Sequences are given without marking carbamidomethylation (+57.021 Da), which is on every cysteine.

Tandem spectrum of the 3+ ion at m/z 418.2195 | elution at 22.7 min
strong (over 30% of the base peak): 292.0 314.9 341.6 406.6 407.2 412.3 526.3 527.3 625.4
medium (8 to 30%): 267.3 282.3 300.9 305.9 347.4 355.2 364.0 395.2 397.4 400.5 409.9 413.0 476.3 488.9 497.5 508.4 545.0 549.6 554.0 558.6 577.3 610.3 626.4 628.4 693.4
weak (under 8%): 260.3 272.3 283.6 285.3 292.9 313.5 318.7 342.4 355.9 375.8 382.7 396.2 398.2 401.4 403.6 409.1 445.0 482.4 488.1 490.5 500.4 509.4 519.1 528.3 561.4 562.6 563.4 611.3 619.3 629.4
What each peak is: y2 +LK at 260.3; y3 +H at 397.4; y4 +E at 526.3; y5 +V at 625.4; y9^2+ at 558.6; b2 +HF at 285.3; b5 +QNT at 628.4; b5^2+ at 314.9; b8^2+ +VEH at 497.5; b9^2+ +L at 554.0; y4-H2O at 508.4; b5-H2O at 610.3; b9-H2O^2+ at 545.0; precursor-H2O^3+ at 412.3; y5 isotope at 626.4; b5 isotope at 629.4
Best hit: HFQNTVEHLK (0.99)
Calculated monoisotopic mass: 1251.6360 Da; Matched intensity: 38%; Bond coverage: 7 of 9; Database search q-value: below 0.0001; Neutral mass: 1251.637 Da; Order not fixed by the main ion series: Q3-T5

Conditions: Biological source: Magallana gigas. Sample conditions: material: gill mitochondria; extract: phosphoprotein-enriched mitochondrial proteins. The digest was prepared with trypsin. Which fragmentation method? CID. Low-resolution MS/MS; allow 0.5 m/z on fragment masses.